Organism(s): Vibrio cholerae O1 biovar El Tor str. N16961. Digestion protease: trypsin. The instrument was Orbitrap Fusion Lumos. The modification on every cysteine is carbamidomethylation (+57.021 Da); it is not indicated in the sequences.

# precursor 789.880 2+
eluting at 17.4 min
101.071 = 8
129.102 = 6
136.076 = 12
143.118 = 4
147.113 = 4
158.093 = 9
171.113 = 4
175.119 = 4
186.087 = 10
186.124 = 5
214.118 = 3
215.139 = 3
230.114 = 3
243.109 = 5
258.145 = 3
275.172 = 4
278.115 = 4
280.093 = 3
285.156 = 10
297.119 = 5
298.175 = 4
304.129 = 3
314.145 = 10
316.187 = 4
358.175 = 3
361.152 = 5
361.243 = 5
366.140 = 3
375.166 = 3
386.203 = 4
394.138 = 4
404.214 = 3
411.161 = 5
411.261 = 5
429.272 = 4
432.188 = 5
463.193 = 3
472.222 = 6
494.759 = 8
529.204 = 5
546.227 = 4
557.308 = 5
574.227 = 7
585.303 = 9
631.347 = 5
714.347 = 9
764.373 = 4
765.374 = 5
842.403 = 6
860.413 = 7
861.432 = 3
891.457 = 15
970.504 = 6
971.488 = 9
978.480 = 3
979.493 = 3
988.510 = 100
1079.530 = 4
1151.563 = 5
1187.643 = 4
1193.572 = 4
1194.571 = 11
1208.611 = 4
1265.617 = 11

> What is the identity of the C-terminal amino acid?
Lysine [K].

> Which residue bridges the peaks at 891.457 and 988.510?
For a gap of 97.053, the match is proline (P), with residue mass 97.053.

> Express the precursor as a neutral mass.
Neutral mass: 1577.745 Da; formula: (m/z − 1.00728) × 2.

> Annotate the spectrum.
mz,ion
101.071,immonium Q
129.102,y1-H2O
136.076,immonium Y
147.113,y1
158.093,a2
186.087,b2
243.109,QGG internal
258.145,y2-NH3
275.172,y2
278.115,YN internal
297.119,b3-NH3
314.145,b3
358.175,YPP internal
375.166,PYN internal
386.203,y3-H2O
404.214,y3
411.161,b5-NH3
472.222,PPYN internal
494.759,y8²⁺
574.227,b6-NH3
585.303,PPYNI internal
631.347,y5
714.347,PPYNIE internal
891.457,y7
970.504,y8-H2O
971.488,y8-NH3
988.510,y8
1265.617,y11

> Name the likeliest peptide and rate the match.
NAQGGYPPYNIEQK
Certainty: very high, 99%

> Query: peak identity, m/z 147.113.
mz=147.113; ion=y1; description=the last residue (K), charge 1+

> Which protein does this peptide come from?
16 kDa heat shock protein A (VC_0018, Q9KVX0), residues 30 to 43.

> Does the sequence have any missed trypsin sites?
There are none.

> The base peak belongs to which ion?
For m/z 988.510, the assignment is y8: the last 8 residues (PPYNIEQK), charge 1+.